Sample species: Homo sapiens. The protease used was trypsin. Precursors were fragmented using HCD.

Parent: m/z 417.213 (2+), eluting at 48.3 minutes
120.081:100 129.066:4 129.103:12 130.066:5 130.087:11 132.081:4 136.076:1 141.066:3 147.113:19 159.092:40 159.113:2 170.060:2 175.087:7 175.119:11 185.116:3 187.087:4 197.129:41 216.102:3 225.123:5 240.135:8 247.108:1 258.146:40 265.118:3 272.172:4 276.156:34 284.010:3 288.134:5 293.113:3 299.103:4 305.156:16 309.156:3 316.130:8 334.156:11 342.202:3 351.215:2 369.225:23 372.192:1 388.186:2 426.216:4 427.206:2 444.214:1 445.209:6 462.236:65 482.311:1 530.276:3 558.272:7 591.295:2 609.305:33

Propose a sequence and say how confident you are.
(-17.03)-QLFWEK
How sure: 90%

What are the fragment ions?
120.081 (immonium F); 129.103 (y1-H2O); 130.087 (y1-NH3); 147.113 (y1); 159.092 (immonium W); 197.129 (a2); 225.123 (b2); 258.146 (y2-H2O); 276.156 (y2); 288.134 (internal WE-CO); 305.156 (y4²⁺); 316.130 (internal WE); 334.156 (internal FW); 372.192 (b3); 445.209 (y3-NH3); 462.236 (y3); 530.276 (a4); 558.272 (b4); 591.295 (y4-H2O); 609.305 (y4)

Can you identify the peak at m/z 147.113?
The m/z 147.113 peak is y1, meaning the last residue (K), charge 1+.

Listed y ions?
y1, y2, y3 and y4.

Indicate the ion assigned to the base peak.
Ion immonium F is the peak at m/z 120.081: the immonium ion of phenylalanine.